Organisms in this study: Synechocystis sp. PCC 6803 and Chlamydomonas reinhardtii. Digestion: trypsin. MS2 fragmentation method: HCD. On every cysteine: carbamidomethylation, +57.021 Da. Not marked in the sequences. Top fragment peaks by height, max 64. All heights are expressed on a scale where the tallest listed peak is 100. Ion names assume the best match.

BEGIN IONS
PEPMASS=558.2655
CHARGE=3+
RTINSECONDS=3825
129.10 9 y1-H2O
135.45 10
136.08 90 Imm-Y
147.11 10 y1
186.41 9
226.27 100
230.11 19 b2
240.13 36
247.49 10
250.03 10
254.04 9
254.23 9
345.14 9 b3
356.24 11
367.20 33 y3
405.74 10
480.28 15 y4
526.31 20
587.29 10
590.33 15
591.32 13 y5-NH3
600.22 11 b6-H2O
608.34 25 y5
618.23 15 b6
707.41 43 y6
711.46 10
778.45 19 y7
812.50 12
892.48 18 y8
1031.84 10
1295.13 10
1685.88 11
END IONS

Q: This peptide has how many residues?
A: 15 residues in total.

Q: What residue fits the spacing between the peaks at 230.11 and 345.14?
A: A difference of 115.03 is observed; it matches aspartate (D), residue mass 115.03.

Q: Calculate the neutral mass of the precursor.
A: The value is 1671.775 Da, the product of (m/z − 1.00728) and 3.

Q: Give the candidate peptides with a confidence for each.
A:
#1 TQDTDGYNAVQIGYK, secure, 99%

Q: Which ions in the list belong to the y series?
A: y1, y3, y4, y5, y6, y7 and y8.

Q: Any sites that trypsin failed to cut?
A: None.